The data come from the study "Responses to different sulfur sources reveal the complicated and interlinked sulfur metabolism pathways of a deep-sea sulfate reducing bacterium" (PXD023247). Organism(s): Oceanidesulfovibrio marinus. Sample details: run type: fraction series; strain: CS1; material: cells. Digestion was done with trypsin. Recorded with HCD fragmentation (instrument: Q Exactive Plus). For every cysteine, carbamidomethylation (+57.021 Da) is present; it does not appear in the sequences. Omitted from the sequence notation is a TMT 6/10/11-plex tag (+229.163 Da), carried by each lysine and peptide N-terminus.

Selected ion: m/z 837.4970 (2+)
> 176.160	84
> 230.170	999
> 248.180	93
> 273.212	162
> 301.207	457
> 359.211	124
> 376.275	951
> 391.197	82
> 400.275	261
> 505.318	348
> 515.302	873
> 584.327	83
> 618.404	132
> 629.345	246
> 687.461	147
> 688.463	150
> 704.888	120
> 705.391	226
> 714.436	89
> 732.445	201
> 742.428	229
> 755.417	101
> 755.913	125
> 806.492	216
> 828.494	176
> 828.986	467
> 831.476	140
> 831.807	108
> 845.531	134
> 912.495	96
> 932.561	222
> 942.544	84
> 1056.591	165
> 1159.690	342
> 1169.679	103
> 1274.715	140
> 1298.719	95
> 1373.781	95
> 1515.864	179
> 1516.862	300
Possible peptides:
1) AVDNLSLNIEK | 99%
Formula: C68[13C]8H130N16[15N]2O23; Calculated mass: 1672.9765 Da; Mass error: +1.7 ppm; Explained intensity: 75%; Cleavages seen: 10 of 10; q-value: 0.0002; Protein: ABC transporter ATP-binding protein (DQK91_17990, A0A6P1ZBS9); Position in protein: 18-28; Observed mass: 1672.979 Da
Ion assignments:
| m/z | ion |
|---|---|
| 230.170 | intact tag |
| 273.212 | a(1) |
| 301.207 | b(1) |
| 376.275 | y(1) |
| 400.275 | b(2) |
| 505.318 | y(2) |
| 515.302 | b(3) |
| 618.404 | y(3) |
| 629.345 | b(4) |
| 714.436 | y(4)-H2O |
| 732.445 | y(4) |
| 742.428 | b(5) |
| 828.494 | p-H2O^2 |
| 828.986 | p-NH3^2 |
| 845.531 | y(5) |
| 932.561 | y(6) |
| 942.544 | b(7) |
| 1056.591 | b(8) |
| 1159.690 | y(8) |
| 1169.679 | b(9) |
| 1274.715 | y(9) |
| 1298.719 | b(10) |
| 1373.781 | y(10) |